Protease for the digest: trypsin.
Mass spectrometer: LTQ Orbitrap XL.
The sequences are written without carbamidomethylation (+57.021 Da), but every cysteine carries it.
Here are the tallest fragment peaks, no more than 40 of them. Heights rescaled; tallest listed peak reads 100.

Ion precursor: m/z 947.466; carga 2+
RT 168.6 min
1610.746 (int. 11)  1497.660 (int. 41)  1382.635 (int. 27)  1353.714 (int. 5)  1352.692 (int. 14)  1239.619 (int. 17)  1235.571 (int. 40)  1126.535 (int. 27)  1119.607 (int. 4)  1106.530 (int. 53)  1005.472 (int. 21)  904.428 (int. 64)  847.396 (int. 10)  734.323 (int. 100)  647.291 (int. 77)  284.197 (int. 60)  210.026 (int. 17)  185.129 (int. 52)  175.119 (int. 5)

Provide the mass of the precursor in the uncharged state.
1892.917 Da, the result of (m/z minus 1.00728) times 2.

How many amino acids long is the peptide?
Length: 18 residues.

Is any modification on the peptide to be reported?
No, there is none to report.

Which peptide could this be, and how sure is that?
IAVIDFETTGISPGTGCR (90%)

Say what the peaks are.
734.323	y7
647.291	y6
904.428	y9
284.197	b3
1106.530	y11
185.129	b2
1497.660	y14
1235.571	y12
1382.635	y13
1005.472	y10
1610.746	y15
847.396	y8
175.119	y1

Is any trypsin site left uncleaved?
None.

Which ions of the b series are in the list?
b2 and b3.

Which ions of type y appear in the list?
y1, y6, y7, y8, y9, y10, y11, y12, y13, y14 and y15.

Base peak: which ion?
Assignment for m/z 734.323: y7, i.e. the last 7 residues (SPGTGCR), charge 1+.